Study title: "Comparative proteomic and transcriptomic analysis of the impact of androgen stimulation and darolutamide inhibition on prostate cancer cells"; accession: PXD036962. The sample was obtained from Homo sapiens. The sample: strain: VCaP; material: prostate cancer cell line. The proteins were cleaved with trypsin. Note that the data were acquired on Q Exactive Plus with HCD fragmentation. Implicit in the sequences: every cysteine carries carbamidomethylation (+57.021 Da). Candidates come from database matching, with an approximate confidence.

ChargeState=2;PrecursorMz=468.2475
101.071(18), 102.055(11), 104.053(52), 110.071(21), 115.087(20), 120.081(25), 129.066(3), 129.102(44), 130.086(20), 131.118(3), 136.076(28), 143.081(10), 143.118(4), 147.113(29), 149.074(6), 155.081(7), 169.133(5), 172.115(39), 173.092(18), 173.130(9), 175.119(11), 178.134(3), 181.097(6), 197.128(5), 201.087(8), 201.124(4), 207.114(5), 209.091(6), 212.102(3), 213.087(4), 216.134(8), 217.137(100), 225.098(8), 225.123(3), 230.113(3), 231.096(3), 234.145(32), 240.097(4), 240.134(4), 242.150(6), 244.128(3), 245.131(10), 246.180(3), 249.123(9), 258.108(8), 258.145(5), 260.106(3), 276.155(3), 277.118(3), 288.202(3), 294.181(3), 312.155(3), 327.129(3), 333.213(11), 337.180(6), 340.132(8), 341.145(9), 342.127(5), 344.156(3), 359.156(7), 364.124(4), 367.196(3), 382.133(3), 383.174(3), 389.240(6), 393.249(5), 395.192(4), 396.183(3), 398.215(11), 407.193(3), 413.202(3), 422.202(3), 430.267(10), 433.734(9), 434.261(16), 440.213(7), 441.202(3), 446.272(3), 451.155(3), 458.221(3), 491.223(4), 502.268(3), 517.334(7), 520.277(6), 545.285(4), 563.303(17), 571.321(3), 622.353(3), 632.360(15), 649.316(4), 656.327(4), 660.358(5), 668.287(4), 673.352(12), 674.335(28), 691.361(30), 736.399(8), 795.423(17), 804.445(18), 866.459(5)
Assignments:
y1: 147.113
y2: 234.145
y3: 333.213
y4: 434.261
y5: 563.303
y6: 691.361
y7: 804.445
b2: 245.131
y1-H2O: 129.102
y1-NH3: 130.086
y2-H2O: 216.134
y6-H2O: 673.352
y6-NH3: 674.335
y6-H2O++: 337.180
a2: 217.137
internal-QET-H2O: 341.145
internal-QET: 359.156
internal-QETV: 458.221
Imm-Q: 101.071
Imm-E: 102.055
Imm-M: 104.053
Sequence: MLQETVSK (confident, 99%)
Chemical formula: C39H70N10O14S
Calculated monoisotopic mass: 934.4794 Da
Matched intensity: 48%
Bonds covered: 7 of 7
Protein: GRIP and coiled-coil domain-containing protein 2 (GCC2, Q8IWJ2)
Protein positions: 1396-1403
Species: Homo sapiens
Order not fixed by the main ion series: none